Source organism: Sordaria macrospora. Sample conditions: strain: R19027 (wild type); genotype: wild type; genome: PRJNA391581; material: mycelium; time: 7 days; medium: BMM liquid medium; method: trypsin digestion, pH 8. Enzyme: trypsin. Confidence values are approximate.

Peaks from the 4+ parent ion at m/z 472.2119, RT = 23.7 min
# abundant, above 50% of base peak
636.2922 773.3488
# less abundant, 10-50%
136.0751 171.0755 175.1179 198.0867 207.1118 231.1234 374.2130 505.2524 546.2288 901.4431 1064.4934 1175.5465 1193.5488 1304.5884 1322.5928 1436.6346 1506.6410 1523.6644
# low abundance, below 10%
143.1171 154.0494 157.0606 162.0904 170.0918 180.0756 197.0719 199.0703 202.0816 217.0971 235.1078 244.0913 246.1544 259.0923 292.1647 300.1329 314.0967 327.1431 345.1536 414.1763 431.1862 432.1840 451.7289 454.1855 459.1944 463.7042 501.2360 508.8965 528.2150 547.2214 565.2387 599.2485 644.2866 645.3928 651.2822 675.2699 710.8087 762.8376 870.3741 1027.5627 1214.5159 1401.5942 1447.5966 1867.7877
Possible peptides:
- QSFSNEEYKHMMQAR - 0.99
Modified residues: none | Chemical formula: C79H120N24O26S2 | Monoisotopic mass: 1884.8247 Da | Bonds covered: 11 of 14 | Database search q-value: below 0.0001 | Protein: Uncharacterized protein (SMACR_04656, A0A8S8ZA73) | Precursor neutral mass: 1884.818 Da | Residues whose order the peaks leave open: Q1-F3, E7-Y8
Fragment ions: y1 (175.1179) | y2 (246.1544) | y3 (374.2130) | y4 (505.2524) | y5 (636.2922) | y6 (773.3488) | y7 (901.4431) | y9 (1193.5488) | y10 (1322.5928) | y11 (1436.6346) | y12 (1523.6644) | y9-H2O (1175.5465) | y10-H2O (1304.5884) | y12-NH3 (1506.6410) | y14-H2O++ (870.3741) | b2-H2O (198.0867) | b2-NH3 (199.0703) | b3-H2O (345.1536) | b4-H2O (432.1840) | b5-H2O (546.2288) | b6-H2O (675.2699) | internal SN (202.0816) | internal SF-CO (207.1118) | internal SF-H2O (217.0971) | internal SF (235.1078) | internal NE (244.0913) | internal EE (259.0923) | internal YK (292.1647) | immonium Y (136.0751)